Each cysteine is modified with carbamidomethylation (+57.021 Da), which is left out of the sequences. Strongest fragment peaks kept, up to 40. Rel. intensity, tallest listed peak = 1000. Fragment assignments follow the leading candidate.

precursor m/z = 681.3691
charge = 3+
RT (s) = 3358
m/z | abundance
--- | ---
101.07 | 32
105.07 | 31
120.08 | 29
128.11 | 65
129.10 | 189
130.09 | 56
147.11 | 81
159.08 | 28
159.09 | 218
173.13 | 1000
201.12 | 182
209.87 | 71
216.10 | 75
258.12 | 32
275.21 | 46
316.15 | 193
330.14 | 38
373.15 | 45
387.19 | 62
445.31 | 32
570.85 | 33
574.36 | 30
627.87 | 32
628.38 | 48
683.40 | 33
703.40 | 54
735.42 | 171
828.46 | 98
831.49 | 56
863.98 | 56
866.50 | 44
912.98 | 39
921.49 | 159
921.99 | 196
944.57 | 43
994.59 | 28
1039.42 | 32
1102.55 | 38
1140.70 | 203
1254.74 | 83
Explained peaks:
| m/z | ion |
|---|---|
| 147.11 | y1 +K |
| 275.21 | y2 +K |
| 445.31 | y4 +GL |
| 574.36 | y5 +E |
| 703.40 | y6 +E |
| 831.49 | y7 +K |
| 944.57 | y8 +L |
| 1140.70 | y10 +PV |
| 570.85 | y10^2 |
| 1254.74 | y11 +N |
| 627.87 | y11^2 |
| 735.42 | y13^2 +SQ |
| 828.46 | y14^2 +W |
| 863.98 | y15^2 +A |
| 921.49 | y16^2 +D |
| 201.12 | b2 +SI |
| 316.15 | b3 +D |
| 387.19 | b4 +A |
| 129.10 | y1-H2O |
| 130.09 | y1-NH3 |
| 683.40 | y12-NH3^2 |
| 912.98 | y16-NH3^2 |
| 173.13 | a2 |
| 216.10 | int SQ |
| 258.12 | int AW |
| 330.14 | int SQN |
| 373.15 | int DAW |
| 101.07 | Q immonium |
| 159.09 | W immonium |
| 628.38 | y11^2 13C |
| 921.99 | y16^2 13C |
Rank 1: SIDAWSQNPVLKEEGLKK - 99%
Mods: none | Calculated mass: 2041.0844 Da | Mass error: +0.5 ppm | Matched intensity: 91% | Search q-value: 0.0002 | Observed mass: 2041.085 Da | Stretches of unproven order: S1-I2, S6-Q7, P9-V10, G15-L16

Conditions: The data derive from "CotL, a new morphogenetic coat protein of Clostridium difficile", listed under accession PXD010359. The sample analysed here came from Clostridioides difficile 630. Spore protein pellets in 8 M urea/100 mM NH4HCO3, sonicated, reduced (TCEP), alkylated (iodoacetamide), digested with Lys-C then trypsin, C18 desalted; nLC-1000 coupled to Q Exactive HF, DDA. Sample details: strain: 630; material: spores; extract: total spore proteins, urea 8 M. The digesting enzyme was trypsin. Spectra from Q Exactive HF, fragmentation method HCD.